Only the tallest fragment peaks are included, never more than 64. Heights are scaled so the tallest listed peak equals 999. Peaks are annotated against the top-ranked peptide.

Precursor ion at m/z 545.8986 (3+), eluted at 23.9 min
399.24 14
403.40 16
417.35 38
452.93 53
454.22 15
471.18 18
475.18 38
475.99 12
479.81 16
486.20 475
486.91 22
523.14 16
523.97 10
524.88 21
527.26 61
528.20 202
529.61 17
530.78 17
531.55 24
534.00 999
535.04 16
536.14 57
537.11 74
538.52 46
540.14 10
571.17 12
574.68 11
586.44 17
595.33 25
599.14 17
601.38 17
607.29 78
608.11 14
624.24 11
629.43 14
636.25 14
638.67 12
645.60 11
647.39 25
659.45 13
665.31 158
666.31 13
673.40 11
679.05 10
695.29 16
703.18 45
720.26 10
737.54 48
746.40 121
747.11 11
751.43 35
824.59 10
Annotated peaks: y8++ at 486.20, y9++ at 595.33, y12++ at 746.40, b6 at 665.31, b6 M+1 at 666.31
Leading candidate: GSSSKW(diox)M(ox)EFQDSAK
Probability: 90%
Formula: C68H102N18O27S
Theoretical neutral mass: 1634.6883 Da
Error: -8.7 ppm
Share of listed intensity explained: 26%
Bonds covered: 3 of 13
Residues the ladder does not order: G1-S2, S3-K5, M7-K14

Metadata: In terms of species, the sample is from Arabidopsis thaliana. Sample conditions: material: recombinant phototropin2 protein; genotype: kinase-dead Phot2 (Phot2-DN). Digestion enzyme: trypsin. Instrument: LTQ Orbitrap (fragmentation by CID). The fragment scans are low resolution (about ±0.5 m/z).